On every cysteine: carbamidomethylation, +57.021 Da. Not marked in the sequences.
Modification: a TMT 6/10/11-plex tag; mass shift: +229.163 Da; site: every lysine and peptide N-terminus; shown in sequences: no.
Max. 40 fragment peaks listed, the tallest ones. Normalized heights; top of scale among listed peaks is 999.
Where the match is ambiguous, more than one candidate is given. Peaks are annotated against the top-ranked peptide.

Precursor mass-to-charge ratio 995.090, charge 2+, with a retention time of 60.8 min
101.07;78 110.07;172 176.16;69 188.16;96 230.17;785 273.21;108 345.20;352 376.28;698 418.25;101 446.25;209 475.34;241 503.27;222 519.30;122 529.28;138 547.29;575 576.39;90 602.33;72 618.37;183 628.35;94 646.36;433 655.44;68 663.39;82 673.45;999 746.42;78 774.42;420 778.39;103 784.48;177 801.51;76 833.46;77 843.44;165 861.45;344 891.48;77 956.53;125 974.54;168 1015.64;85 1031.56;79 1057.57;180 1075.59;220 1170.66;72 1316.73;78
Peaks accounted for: {"101.07": "imm(Q)", "230.17": "intact tag", "345.20": "b1", "376.28": "y1", "418.25": "a2", "446.25": "b2", "475.34": "y2", "519.30": "a3", "529.28": "b3-H2O", "547.29": "b3", "576.39": "y3", "618.37": "a4", "628.35": "b4-H2O", "646.36": "b4", "655.44": "y4-H2O", "673.45": "y4", "746.42": "a5", "774.42": "b5", "784.48": "y5-NH3", "801.51": "y5", "833.46": "a6", "843.44": "b6-H2O", "861.45": "b6", "956.53": "b7-H2O", "974.54": "b7", "1015.64": "y7", "1057.57": "b8-H2O", "1075.59": "b8", "1170.66": "b9-H2O", "1316.73": "b10"}
Sequence: DTTVQSLTLQPTVK 99%
Modifications: only the fixed ones; Molecular formula: C82[13C]8H155N19[15N]2O28; Share of listed intensity explained: 87%; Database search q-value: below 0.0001; Measured neutral mass: 1988.165 Da; Residues whose order the peaks leave open: none

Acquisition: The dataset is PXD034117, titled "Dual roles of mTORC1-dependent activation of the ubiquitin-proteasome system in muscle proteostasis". This one is from Mus musculus. Conditions of this sample: material: skeletal muscle. Digestion was done with trypsin. MS/MS acquired on Q Exactive HF.